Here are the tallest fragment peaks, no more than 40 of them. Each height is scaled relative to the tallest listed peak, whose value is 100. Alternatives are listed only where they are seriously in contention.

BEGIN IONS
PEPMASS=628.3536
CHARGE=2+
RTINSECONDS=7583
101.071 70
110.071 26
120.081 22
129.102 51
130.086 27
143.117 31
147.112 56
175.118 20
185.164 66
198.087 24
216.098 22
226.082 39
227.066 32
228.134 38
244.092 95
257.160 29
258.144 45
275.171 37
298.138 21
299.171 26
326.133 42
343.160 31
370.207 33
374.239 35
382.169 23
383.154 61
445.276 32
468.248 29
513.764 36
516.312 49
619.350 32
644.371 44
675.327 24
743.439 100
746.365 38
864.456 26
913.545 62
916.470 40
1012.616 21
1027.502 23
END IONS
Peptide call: QDVGIVQAAVQK
Confidence: almost certain
Intensity explained: 74%; Protein's organism: Danio rerio; Observed mass: 1254.693 Da
What each peak is: 743.439 is y7, 244.092 is b2, 101.071 is a1, 913.545 is y9, 383.154 is b4-17, 147.112 is y1, 129.102 is y1-18, 516.312 is y5, 258.144 is y2-17, 644.371 is y6, 326.133 is b3-17, 226.082 is b2-18, 228.134 is int. VQ, 275.171 is y2, 374.239 is y3, 370.207 is int. VQAA, 227.066 is b2-17, 619.350 is prec-18^2, 445.276 is y4, 343.160 is b3, 257.160 is y2-18, 130.086 is y1-17, 299.171 is int. VQA, 864.456 is b9-18, 382.169 is b4-18, 216.098 is a2, 1012.616 is y10

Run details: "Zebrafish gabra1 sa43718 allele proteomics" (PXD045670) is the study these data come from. Sample species: Danio rerio. Experimental condition: material: whole brain homogenate. Protein cleavage by trypsin. Analysis was carried out on Q Exactive.